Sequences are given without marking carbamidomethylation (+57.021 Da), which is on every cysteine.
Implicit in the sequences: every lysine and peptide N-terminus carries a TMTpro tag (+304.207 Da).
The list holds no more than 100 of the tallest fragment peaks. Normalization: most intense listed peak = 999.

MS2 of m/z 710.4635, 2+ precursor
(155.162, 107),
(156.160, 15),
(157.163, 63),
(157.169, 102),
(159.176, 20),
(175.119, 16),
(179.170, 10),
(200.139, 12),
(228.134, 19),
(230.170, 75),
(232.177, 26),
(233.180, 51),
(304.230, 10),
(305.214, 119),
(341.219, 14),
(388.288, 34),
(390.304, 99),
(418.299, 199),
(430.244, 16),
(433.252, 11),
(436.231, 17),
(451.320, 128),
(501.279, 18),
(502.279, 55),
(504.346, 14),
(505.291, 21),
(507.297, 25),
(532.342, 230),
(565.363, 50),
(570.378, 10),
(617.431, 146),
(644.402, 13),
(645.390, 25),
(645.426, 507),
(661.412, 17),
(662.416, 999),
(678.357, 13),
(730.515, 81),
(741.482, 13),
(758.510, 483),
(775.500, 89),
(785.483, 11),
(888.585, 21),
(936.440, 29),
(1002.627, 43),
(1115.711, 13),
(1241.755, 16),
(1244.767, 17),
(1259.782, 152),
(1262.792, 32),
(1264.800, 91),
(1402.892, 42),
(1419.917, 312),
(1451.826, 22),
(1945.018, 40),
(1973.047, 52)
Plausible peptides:
1. INLIPNK (firm)
Formula: C53[13C]14H116N12[15N]4O16 | Measured neutral mass: 1418.912 Da | Residues whose order the peaks leave open: none
Ion assignments: internal NL-CO (200.139); internal NL (228.134); intact tag (305.214); internal NLI (341.219); a1 (390.304); b1 (418.299); y1 (451.320); a2 (504.346); b2 (532.342); y2 (565.363); a3 (617.431); y3-H2O (644.402); y3-NH3 (645.390); b3 (645.426); y3 (662.416); a4 (730.515); b4-NH3 (741.482); b4 (758.510); y4 (775.500); y5 (888.585); y6 (1002.627); precursor (1419.917)

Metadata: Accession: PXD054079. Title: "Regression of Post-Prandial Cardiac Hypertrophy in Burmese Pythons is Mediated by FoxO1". The analysed material came from Python bivittatus. Recorded for this sample: material: heart ventricle tissue; mixed: pooled feeding timepoints (TMT multiplex). The sample was digested using trypsin. Instrument of acquisition: Q Exactive HF-X. Peaks come from MaxQuant's processed lists, in which most multiply charged fragments are given as 1+.